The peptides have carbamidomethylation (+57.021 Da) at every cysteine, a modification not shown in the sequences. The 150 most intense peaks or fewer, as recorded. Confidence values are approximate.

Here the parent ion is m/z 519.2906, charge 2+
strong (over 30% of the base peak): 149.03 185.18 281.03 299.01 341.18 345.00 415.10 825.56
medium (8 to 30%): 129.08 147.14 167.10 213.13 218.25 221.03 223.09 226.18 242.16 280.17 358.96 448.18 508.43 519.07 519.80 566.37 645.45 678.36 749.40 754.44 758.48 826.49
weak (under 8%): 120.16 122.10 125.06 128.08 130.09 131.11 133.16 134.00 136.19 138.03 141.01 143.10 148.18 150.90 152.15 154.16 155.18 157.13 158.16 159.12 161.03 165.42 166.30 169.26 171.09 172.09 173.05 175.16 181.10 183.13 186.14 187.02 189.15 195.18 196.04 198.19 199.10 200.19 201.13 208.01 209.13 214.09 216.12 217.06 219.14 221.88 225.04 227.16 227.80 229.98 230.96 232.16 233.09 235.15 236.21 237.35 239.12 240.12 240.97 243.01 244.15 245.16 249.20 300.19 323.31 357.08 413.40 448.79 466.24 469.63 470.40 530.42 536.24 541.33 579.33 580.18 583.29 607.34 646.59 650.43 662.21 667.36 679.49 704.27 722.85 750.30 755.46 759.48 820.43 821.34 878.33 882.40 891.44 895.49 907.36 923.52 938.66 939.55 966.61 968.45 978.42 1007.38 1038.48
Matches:
#1 AAHLDAVAAAK (secure, 99%)
Formula: C45H76N14O14
Theoretical neutral mass: 1036.5665 Da
Precursor mass error: +0.1 ppm
Bonds covered: 9 of 10
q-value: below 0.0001
Protein's organism: Mycolicibacterium smegmatis
Observed mass: 1036.567 Da
Interpreted peaks: y1-H2O+ at 129.08, b2+ at 143.10, y1+ at 147.14, y2-H2O+ at 200.19, y2+ at 218.25, b3+ at 280.17, y7++ at 323.31, y9++ at 448.18, b5+ at 508.43, y6+ at 530.42, b6+ at 579.33, y7+ at 645.45, y7+ isotope at 646.59, a7+ at 650.43, b7+ at 678.36, b7+ isotope at 679.49, b8+ at 749.40, b8+ isotope at 750.30, y8+ at 758.48, y8+ isotope at 759.48, b9+ at 820.43, b9+ isotope at 821.34, b10+ at 891.44

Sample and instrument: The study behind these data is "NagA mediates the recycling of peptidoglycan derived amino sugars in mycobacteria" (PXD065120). Source species: Mycolicibacterium smegmatis. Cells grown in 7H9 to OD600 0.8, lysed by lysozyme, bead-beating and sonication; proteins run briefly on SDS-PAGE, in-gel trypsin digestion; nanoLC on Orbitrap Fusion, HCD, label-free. Conditions of this sample: material: whole cells; medium: Middlebrook 7H9; time: mid-exponential phase (OD600 0.8); genotype: wild type. Enzyme used for proteolysis: trypsin. Instrument | Orbitrap Fusion. The fragment scans are low resolution (about ±0.5 m/z).